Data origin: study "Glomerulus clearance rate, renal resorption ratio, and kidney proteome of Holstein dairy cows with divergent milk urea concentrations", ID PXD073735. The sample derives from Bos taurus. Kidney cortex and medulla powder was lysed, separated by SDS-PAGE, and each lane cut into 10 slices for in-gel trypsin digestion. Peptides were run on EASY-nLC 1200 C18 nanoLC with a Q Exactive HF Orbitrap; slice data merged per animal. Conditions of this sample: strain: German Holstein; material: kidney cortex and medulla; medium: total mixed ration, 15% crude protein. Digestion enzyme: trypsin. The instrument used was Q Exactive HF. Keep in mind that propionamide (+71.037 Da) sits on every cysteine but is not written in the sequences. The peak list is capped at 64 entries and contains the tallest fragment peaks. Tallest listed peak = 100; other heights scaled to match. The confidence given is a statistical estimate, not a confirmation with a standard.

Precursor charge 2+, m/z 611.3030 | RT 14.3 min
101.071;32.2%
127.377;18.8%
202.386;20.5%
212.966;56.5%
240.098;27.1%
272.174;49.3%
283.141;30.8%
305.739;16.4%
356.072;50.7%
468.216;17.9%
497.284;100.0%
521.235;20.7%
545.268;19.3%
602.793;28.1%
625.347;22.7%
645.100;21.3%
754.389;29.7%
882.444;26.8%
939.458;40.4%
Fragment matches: 101.071 Q immonium | 272.174 y2 | 283.141 b3 | 468.216 b5 | 497.284 y5 | 602.793 prec-NH3²⁺ | 625.347 y6 | 754.389 y7 | 882.444 y8 | 939.458 y9
Proposed peptide: PGQGQEQPGAPR
Match confidence: 99%
Modified residues: none
Elemental formula: C50H80N18O18
Precursor mass error: +1.3 ppm
Intensity explained: 60%
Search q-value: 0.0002
Protein match: Sodium/mannose cotransporter SLC5A10 (SLC5A9, A0A3Q1M130)
Protein positions: 628-639
Species: Bos taurus
Observed mass: 1220.591 Da
Cleavage: one end was not made by the enzyme
Stretches of unproven order: P1-Q3, P8-A10, P11-R12